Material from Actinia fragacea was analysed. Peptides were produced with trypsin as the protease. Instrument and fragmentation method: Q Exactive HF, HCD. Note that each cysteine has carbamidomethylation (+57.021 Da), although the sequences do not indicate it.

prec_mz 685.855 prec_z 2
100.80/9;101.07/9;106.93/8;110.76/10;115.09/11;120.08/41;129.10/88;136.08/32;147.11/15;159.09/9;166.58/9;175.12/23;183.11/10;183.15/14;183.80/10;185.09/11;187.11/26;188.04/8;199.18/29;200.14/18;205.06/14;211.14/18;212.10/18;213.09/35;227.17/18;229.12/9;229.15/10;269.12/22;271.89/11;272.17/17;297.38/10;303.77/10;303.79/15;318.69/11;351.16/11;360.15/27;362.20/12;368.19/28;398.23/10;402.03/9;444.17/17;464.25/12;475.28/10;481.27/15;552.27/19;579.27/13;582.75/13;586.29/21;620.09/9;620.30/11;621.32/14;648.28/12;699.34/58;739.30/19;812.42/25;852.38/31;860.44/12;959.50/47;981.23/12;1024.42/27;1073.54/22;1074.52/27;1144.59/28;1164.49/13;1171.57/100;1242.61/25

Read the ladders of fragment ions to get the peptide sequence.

Precursor neutral mass is 1369.695 Da (m/z 685.855, charge state 2+).

y series, C-terminal end first, starting from the mass of water plus a proton (19.018):
y1 175.12: +156.10 = R
y(n) 552.27: +377.15 = a gap, left open
y(n) 699.34: +147.07 = F
y(n) 812.42: +113.08 = L/I
y(n) 959.50: +147.08 = F
y(n) 1074.52: +115.02 = D
y(n) 1171.57: +97.05 = P
y(n) 1242.61: +71.04 = A
Spacing between the final y ion and MH+: 128.09 = K

These steps get as far as KAPDFLF<377.15>R, leaving the gaps open. Each L may be isoleucine.

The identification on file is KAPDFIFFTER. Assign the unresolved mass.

The gap of 377.15 is FTE, calculated 377.159.
Total: 1369.703 Da calculated, 1369.695 Da from the precursor.

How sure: 0.99
Interpreted peaks:
  175.12 y1
  552.27 y4
  699.34 y5
  812.42 y6
  959.50 y7
  1074.52 y8
  1171.57 y9
  586.29 y9 2+
  1242.61 y10
  200.14 b2
  183.11 b2-NH3
  360.15 internal-PDF
  620.30 internal-PDFIF
  120.08 Imm-F